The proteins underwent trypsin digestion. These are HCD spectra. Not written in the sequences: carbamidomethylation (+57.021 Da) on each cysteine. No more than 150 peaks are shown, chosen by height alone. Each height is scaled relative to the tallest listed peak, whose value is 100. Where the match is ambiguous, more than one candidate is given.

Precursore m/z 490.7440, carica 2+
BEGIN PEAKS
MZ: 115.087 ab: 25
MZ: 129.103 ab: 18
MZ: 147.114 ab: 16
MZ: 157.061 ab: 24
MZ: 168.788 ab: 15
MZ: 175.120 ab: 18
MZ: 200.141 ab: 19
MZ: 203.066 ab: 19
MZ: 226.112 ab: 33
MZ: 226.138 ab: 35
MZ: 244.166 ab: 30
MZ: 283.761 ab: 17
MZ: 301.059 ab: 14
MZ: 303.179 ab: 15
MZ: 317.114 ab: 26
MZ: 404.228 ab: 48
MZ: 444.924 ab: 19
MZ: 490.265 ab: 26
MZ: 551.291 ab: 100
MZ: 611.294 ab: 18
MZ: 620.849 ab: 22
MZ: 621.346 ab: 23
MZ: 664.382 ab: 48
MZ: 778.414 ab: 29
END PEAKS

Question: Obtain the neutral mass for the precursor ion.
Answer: In daltons, 979.473, from (m/z − 1.00728) × 2.

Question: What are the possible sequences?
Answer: SDNLFTQR
Confidence: 0.99

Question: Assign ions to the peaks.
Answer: 175.120 -> y1, 203.066 -> b2, 303.179 -> y2, 317.114 -> b3, 404.228 -> y3, 490.265 -> LFTQ internal, 551.291 -> y4, 664.382 -> y5, 778.414 -> y6

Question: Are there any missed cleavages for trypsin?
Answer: None were missed.

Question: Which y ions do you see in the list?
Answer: y1, y2, y3, y4, y5 and y6.

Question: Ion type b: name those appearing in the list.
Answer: b2 and b3.

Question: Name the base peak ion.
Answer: m/z 551.291: y4, the last 4 residues (FTQR), charge 1+.